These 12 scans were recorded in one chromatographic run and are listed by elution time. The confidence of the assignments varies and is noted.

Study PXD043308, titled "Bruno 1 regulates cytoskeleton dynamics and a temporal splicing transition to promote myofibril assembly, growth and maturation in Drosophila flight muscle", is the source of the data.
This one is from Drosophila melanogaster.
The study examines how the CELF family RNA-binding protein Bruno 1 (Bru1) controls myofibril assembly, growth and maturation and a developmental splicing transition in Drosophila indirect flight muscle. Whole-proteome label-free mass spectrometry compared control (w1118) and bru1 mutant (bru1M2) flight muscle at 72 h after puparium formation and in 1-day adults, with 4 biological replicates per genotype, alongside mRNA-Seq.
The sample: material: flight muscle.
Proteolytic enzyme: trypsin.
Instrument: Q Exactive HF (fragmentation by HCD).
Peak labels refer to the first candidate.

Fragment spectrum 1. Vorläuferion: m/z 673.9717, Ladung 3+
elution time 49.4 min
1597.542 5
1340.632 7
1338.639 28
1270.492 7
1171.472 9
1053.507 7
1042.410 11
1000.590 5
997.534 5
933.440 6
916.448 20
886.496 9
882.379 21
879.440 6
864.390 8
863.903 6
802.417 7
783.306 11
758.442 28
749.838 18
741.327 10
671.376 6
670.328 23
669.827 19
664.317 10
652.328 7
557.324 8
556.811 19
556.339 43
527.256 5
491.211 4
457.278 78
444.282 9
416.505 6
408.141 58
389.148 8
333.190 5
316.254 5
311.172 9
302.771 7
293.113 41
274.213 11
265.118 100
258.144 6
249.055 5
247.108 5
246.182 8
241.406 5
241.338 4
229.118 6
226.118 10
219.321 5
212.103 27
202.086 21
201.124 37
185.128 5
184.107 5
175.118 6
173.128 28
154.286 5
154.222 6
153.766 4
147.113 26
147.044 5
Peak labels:
147.113	y1
184.107	internal PN-CO
201.124	internal DI-CO
212.103	internal PN
229.118	internal DI
246.182	y2
265.118	a2
293.113	b2
311.172	internal VPN
389.148	internal DIC[Carbamidomethyl]
408.141	b3
457.278	y4
527.256	y9^2
556.339	y5
669.827	y12^2
670.328	y12^2 isotope
671.376	y6
741.327	y13-NH3^2
749.838	y13^2
802.417	y7
863.903	y15^2
916.448	y8
1053.507	y9
1338.639	y12
Shortlist: {"YEDIC[Carbamidomethyl]PSTHNMDVPNVK as its M+1 isotope": "confident"}

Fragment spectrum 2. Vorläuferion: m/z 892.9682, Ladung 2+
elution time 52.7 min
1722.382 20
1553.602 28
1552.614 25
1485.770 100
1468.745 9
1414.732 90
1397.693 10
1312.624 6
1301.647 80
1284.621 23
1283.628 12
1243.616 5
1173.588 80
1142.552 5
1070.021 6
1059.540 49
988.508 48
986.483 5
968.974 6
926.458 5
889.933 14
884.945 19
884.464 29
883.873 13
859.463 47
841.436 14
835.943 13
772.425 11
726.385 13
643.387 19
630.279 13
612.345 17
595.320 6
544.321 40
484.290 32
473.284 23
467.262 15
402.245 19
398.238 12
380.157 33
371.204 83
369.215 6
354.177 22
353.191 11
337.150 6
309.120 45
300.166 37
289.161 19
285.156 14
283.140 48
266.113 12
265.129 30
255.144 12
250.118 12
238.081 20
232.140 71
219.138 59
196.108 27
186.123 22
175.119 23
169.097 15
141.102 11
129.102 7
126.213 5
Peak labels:
175.119	y1
283.140	b2-NH3
289.161	y2
300.166	b2
353.191	b3-H2O
354.177	b3-NH3
371.204	b3
402.245	y3
467.262	b4-NH3
473.284	y4
484.290	b4
544.321	y5
595.320	b5-NH3
612.345	b5
643.387	y6
726.385	b6
772.425	y7
835.943	y15^2
859.463	y8
884.464	precursor-NH3^2
926.458	b8
988.508	y9
1059.540	y10
1142.552	b10
1173.588	y11
1283.628	y12-H2O
1284.621	y12-NH3
1301.647	y12
1397.693	y13-NH3
1414.732	y13
1468.745	y14-NH3
1485.770	y14
Shortlist: {"NK[Carbamidomethyl]ALQNAESEVAALNR": "leaning"}

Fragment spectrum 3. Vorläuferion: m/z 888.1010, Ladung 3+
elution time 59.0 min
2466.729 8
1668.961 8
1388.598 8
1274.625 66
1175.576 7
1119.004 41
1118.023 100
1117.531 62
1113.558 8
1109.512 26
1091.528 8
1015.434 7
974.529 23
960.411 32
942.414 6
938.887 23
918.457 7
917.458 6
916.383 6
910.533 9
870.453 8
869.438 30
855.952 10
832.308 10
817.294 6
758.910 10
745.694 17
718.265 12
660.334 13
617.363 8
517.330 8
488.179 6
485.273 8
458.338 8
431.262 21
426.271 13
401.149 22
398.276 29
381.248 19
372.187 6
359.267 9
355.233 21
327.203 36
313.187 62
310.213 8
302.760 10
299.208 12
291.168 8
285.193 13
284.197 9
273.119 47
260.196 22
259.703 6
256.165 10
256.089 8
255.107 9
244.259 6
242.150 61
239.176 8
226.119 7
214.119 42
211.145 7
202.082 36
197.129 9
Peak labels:
214.119	internal AAA
242.150	b3
256.165	internal AAL
260.196	y2
285.193	a4
313.187	b4
327.203	internal AAAL
359.267	y3
398.276	a5
401.149	internal PGMD
426.271	b5
458.338	y4
488.179	internal PGMDS
1109.512	y20-NH3^2
1118.023	y20^2
1274.625	y11
Shortlist: {"VAAALPGMDSTEN[Deamidated]KPSEDMQEVVLK as its M+2 isotope": "leaning", "VAAALPGMDSTENKPSEDMQEVVLK as its M+3 isotope": "doubtful"}
The extra dalton could be deamidation or an isotope peak.

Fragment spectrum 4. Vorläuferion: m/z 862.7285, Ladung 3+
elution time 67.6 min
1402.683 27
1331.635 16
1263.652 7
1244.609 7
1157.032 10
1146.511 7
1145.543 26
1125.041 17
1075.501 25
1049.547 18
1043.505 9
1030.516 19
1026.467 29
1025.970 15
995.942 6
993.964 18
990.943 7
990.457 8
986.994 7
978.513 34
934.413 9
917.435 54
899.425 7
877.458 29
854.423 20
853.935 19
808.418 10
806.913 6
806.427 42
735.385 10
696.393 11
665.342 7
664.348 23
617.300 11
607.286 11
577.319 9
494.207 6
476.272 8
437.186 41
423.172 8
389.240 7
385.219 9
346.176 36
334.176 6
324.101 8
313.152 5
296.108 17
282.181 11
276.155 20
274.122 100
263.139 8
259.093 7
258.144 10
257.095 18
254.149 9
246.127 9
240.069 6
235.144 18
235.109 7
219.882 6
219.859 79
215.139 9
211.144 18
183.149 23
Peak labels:
246.127	a2
258.144	y2-H2O
274.122	b2
276.155	y2
334.176	internal YVA
389.240	y3
423.172	internal C[Carbamidomethyl]YV
437.186	b3
476.272	y4
494.207	internal C[Carbamidomethyl]YVA
577.319	y5
607.286	b5
664.348	y6
735.385	y7
806.427	y8
877.458	y9
978.513	y10
990.457	y18^2
993.964	y19-CH4SO^2
1025.970	y19^2
1026.467	y19^2 isotope
1043.505	y20-CH4SO^2
1049.547	y11
1075.501	y20^2
1157.032	y21^2
Shortlist: {"LC[Carbamidomethyl]YVALDFEQEM[Oxidation]ATAAASTSLEK + a sodium ion in place of a proton (+21.982 Da) (site open)": "fairly confident"}

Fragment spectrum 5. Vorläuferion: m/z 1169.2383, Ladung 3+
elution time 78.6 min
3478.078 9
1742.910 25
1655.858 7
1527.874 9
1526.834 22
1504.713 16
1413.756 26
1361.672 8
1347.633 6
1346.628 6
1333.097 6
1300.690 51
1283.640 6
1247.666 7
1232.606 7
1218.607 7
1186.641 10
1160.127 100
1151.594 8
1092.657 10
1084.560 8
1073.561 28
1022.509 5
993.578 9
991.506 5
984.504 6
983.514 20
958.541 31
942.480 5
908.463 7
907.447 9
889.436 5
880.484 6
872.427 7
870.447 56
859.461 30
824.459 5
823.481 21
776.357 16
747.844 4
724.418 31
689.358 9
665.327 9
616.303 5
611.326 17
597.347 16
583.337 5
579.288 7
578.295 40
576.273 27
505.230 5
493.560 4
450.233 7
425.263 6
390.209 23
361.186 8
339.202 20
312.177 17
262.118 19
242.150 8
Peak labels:
262.118	b2
312.177	y2
361.186	b3
425.263	y3
583.337	a5
597.347	y5
611.326	b5
616.303	y11^2
724.418	b6
823.481	b7
870.447	y8
983.514	y9
993.578	b9
1084.560	y10
1092.657	b10
1333.097	y25-NH3^2
1346.628	y12
1347.633	y12 isotope
1504.713	y14
Shortlist: {"FNVLHIVGLVGSIDNDFC[Carbamidomethyl]GTDM[Oxidation]TIGTDTALHR as its M+1 isotope": "fairly confident"}

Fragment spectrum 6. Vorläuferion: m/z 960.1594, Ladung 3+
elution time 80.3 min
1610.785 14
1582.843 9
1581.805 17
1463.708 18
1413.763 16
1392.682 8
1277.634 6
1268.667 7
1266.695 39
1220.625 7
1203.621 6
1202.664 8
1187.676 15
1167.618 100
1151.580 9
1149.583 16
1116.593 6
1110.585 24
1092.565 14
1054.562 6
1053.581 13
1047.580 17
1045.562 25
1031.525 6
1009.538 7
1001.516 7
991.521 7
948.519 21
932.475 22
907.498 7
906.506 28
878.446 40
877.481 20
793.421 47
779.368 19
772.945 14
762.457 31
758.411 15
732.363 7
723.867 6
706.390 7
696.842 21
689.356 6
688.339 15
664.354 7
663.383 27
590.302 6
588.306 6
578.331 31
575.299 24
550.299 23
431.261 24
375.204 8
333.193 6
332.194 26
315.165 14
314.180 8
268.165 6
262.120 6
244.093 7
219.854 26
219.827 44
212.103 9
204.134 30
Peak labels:
204.134	y2
244.093	internal AGD
262.120	internal GGF
314.180	y3-H2O
315.165	y3-NH3
332.194	y3
375.204	internal QFV
431.261	y4
550.299	b5
575.299	b11^2
578.331	y5
663.383	b6
688.339	b14-NH3^2
689.356	y6-NH3
696.842	b14^2
706.390	y6
732.363	b15^2
762.457	b7
793.421	y7
877.481	b8
906.506	y8
1053.581	y9
1092.565	b10
1110.585	y10
1149.583	b11
1167.618	y11
1220.625	b12
1266.695	y12
1277.634	b13
1392.682	b14
1413.763	y13
1463.708	b15
1581.805	y15-H2O
1610.785	b16
Shortlist: {"LAVHEIVDTNGAGDAFVGGFLSQFVQGK as its M+2 isotope": "confident"}

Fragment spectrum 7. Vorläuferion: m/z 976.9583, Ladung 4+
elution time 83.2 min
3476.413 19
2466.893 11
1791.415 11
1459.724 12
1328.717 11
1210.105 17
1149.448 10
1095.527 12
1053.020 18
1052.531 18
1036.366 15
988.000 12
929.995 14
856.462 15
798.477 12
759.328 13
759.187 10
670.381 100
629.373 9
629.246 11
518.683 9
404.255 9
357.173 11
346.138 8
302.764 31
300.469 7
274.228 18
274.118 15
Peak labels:
274.118	b2
670.381	y6
798.477	y7
856.462	y14^2
929.995	y15^2
1036.366	b8
1149.448	b9
Shortlist: {"SWEDM[Oxidation]QNEITSFDTVEDFWSLYNHIKPPSEIK as its M+3 isotope": "tentative"}

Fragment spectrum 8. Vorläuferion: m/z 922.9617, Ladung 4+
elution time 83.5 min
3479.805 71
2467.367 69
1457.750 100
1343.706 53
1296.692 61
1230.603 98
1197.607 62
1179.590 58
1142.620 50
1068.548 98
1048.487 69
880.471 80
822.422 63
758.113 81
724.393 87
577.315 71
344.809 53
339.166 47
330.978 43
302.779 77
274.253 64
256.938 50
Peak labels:
577.315	y5
724.393	y6
822.422	b14^2
880.471	y8
1068.548	y10
1179.590	y11-H2O
1197.607	y11
1230.603	b11
1296.692	y12
1343.706	b12
1457.750	b13
Shortlist: {"ITVFSERDPANINWASAGAEYVVESTGVFTTIDK as its M+1 isotope": "fairly confident"}

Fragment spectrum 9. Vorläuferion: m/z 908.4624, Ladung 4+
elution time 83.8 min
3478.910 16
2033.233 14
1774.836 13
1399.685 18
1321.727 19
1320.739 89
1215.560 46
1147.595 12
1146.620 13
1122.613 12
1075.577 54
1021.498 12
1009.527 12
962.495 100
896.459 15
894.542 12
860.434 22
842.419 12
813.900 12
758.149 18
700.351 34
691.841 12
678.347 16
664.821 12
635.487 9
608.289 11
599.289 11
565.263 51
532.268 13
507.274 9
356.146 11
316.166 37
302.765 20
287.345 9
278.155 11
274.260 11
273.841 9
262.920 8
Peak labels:
278.155	y2
356.146	internal PEE
565.263	y5
599.289	b11-H2O^2
608.289	b11^2
664.821	b12^2
678.347	y6
691.841	b13-NH3^2
700.351	b13^2
813.900	b15^2
842.419	b8-H2O
860.434	b8
962.495	y9
1075.577	y10
1146.620	y11
1215.560	b11
1399.685	b13
Shortlist: {"TMSRPVSTPEEIAQVATISANGDQAIGNLISEAMK as its M+1 isotope": "leaning", "TMSRPVSTPEEIAQVATISAN[Deamidated]GDQAIGNLISEAMK": "doubtful"}
The extra dalton could be deamidation or an isotope peak.

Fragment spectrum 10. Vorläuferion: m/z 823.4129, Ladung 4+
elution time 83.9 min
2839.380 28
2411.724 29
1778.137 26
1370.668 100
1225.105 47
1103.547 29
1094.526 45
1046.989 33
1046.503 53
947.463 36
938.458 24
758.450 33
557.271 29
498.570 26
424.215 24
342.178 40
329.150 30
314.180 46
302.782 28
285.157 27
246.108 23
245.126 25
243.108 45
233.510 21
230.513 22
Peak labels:
243.108	b3
245.126	internal PF
285.157	internal ANV
314.180	a4
342.178	b4
424.215	b5-NH3
557.271	y5
947.463	y8
1046.503	y17^2
1094.526	y9
1225.105	y20^2
1370.668	y11
Shortlist: {"GANVVAVNDPFIDVNYMVYLFKFDSTHGR as its M+2 isotope": "fairly confident"}

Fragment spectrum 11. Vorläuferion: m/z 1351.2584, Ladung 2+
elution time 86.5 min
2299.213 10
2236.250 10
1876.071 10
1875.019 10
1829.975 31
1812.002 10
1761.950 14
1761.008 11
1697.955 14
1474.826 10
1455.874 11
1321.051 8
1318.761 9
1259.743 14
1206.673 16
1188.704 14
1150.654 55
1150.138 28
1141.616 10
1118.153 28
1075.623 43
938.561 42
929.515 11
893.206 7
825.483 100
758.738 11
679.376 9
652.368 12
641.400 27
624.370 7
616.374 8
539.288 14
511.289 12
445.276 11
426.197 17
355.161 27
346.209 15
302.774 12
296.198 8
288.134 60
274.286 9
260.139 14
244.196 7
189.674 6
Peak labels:
260.139	a2
288.134	b2
296.198	internal PVV
346.209	y3
355.161	internal PAGE
426.197	internal PAGEA
445.276	y4
624.370	y6-NH3
641.400	y6
825.483	y8
929.515	b17-NH3^2
938.561	y9
1075.623	y10
1118.153	y22-CH4SO^2
1141.616	y22-NH3^2
1150.138	y22^2
1188.704	y11
1206.673	y23^2
1259.743	y12
1455.874	y14-CH4SO
1761.008	y16
1761.950	b16
1875.019	b17
Shortlist: {"TWLPAGEALLQM[Oxidation]IAIHLPSPVVAQK as its M+2 isotope": "fairly confident"}

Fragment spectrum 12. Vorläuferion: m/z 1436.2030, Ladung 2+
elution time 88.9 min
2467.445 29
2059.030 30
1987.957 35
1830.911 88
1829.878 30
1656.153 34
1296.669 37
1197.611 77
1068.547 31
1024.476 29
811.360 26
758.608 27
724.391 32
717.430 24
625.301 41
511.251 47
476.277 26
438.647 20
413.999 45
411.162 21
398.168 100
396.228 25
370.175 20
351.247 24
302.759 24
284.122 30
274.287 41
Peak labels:
284.122	b3
370.175	a4
398.168	b4
476.277	y4
511.251	b5
625.301	b6
724.391	y6
811.360	b7
1068.547	y10
1197.611	y11
1296.669	y12
1987.957	y19
2059.030	y20
Shortlist: {"DPANINWASAGAEYIVESTGVFTTIDK as its M+2 isotope": "fairly confident"}